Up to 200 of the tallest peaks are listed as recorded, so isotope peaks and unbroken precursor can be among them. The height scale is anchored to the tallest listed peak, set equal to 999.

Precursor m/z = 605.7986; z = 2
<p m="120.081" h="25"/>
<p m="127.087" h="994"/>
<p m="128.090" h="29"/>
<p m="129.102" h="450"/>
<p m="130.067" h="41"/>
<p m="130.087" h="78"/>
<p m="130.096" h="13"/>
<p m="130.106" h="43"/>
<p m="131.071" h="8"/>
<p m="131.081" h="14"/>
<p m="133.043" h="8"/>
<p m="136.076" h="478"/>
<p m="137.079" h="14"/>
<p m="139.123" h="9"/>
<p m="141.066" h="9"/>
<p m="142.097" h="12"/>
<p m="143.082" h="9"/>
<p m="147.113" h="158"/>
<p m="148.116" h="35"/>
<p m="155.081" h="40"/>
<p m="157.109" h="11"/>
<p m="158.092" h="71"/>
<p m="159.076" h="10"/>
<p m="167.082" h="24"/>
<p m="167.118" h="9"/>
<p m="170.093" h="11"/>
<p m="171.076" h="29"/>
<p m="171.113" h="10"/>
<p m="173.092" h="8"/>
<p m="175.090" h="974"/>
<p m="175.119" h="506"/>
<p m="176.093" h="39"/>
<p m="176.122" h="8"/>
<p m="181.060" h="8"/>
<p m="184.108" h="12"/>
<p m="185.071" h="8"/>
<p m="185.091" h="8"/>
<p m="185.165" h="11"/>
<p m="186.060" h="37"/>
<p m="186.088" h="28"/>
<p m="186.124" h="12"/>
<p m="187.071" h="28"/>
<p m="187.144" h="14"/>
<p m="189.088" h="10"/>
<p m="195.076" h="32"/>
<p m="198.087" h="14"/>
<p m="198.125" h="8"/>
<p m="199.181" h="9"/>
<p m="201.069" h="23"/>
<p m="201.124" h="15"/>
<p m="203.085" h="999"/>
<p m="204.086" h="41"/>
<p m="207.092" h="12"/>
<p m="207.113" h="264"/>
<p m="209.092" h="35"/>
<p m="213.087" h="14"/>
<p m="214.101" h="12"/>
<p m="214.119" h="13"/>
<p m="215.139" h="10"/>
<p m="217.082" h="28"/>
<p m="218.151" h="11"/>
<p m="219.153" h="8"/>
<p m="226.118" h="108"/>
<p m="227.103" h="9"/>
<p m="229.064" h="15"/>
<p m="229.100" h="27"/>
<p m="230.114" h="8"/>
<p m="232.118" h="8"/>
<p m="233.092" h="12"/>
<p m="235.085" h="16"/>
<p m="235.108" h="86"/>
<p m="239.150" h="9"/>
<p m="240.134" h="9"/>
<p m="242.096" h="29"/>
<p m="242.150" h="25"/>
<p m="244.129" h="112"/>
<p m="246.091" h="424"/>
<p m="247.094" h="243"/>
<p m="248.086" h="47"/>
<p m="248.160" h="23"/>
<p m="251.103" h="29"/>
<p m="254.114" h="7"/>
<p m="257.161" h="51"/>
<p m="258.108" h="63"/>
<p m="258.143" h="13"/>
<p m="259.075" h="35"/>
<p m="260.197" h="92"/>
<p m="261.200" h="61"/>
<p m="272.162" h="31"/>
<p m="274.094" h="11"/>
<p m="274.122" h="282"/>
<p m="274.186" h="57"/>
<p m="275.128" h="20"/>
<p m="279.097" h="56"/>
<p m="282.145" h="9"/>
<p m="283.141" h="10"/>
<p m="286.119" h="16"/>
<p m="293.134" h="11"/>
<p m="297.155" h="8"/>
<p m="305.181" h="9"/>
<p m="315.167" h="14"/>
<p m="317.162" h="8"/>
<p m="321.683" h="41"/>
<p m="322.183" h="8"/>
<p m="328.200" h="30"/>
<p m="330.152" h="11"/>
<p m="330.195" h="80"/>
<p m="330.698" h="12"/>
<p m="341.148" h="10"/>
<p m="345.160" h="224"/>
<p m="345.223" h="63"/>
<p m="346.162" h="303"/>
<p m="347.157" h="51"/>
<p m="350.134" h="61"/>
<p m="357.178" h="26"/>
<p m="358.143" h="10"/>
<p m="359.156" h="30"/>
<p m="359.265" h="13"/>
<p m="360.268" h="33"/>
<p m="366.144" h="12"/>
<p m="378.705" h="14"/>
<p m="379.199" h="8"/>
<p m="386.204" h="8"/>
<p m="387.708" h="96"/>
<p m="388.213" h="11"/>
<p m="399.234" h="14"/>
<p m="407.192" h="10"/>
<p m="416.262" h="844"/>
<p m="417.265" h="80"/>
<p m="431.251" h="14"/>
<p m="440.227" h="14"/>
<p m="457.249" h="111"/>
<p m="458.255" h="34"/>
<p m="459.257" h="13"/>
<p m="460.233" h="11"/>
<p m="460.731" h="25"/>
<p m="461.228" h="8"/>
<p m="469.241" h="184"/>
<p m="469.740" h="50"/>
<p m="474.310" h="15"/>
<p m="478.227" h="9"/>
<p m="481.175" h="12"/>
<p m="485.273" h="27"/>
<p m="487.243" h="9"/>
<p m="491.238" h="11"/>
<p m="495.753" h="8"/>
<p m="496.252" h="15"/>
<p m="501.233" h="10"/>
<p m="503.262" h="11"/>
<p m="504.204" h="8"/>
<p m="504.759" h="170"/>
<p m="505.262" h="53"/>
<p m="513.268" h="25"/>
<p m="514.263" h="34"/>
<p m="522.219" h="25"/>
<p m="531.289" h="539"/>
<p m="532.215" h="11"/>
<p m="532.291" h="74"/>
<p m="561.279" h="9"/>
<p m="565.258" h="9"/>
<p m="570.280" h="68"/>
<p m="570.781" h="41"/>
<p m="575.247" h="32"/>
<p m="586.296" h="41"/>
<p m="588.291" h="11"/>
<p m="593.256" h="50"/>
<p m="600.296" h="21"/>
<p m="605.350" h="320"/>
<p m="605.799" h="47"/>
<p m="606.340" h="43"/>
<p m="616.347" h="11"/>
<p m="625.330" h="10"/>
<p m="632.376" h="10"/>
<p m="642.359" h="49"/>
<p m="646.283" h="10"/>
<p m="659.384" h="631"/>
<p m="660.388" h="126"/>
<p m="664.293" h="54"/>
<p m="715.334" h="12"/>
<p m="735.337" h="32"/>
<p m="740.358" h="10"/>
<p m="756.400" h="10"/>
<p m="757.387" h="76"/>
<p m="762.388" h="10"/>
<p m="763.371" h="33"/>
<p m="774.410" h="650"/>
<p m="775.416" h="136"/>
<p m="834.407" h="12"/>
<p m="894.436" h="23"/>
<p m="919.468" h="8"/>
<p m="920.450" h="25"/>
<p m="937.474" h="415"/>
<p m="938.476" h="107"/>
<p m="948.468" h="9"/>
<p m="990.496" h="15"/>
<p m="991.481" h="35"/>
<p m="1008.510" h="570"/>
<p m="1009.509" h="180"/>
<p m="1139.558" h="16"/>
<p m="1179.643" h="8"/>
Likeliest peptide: AMAYDKDAAVR - 0.99
Modifications: none
Molecular formula: C51H83N15O17S
Calculated monoisotopic mass: 1209.5812 Da
Mass error: +1.2 ppm
Bond coverage: 10 of 10
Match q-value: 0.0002
Protein: Oligoendopeptidase F, putative (TDE_2001, Q73L64)
Position in protein: 196-206
Protein's organism: Treponema denticola
Order not shown by the fragments: none
Peak identities:
136.076 → imm. Y
137.079 → imm. Y+i
143.082 → int(AA)
157.109 → y1-H2O
158.092 → y1-NH3
159.076 → int(DA-CO)
171.113 → int(AV)
175.090 → a2
175.119 → y1
176.093 → a2+i
176.122 → y1+i
187.071 → int(DA)
203.085 → b2
204.086 → b2+i
207.113 → int(AY-CO)
235.108 → int(AY)
242.150 → int(AAV)
244.129 → int(DK)
251.103 → int(YD-CO)
257.161 → y2-NH3
258.108 → int(DAA)
274.122 → b3
274.186 → y2
275.128 → b3+i
279.097 → int(YD)
315.167 → int(KDA)
321.683 → y6-NH3^2
322.183 → y6-NH3^2+i
328.200 → y3-NH3
330.195 → y6^2
330.698 → y6^2+i
345.223 → y3
350.134 → int(AYD)
357.178 → int(DAAV)
359.156 → int(DKD)
378.705 → y7-H2O^2
379.199 → y7-NH3^2
386.204 → int(KDAA)
387.708 → y7^2
388.213 → y7^2+i
399.234 → y4-NH3
407.192 → int(YDK)
416.262 → y4
417.265 → y4+i
460.233 → y8-H2O^2
460.731 → y8-NH3^2
461.228 → y8-NH3^2+i
469.241 → y8^2
469.740 → y8^2+i
478.227 → int(AYDK)
481.175 → int(MAYD)
495.753 → y9-H2O^2
504.759 → y9^2
505.262 → y9^2+i
514.263 → y5-NH3
522.219 → int(YDKD)
531.289 → y5
532.291 → y5+i
561.279 → y10-H2O^2
570.280 → y10^2
570.781 → y10^2+i
605.799 → precursor^2
642.359 → y6-NH3
659.384 → y6
660.388 → y6+i
756.400 → y7-H2O
757.387 → y7-NH3
774.410 → y7
775.416 → y7+i
919.468 → y8-H2O
920.450 → y8-NH3
937.474 → y8
938.476 → y8+i
990.496 → y9-H2O
991.481 → y9-NH3
1008.510 → y9
1009.509 → y9+i
1139.558 → y10

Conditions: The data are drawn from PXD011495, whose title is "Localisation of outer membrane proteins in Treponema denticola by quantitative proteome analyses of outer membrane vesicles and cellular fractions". The sample derives from Treponema denticola ATCC 35405. Proteolysis was carried out with trypsin. The experiment used Q Exactive as its mass spectrometer.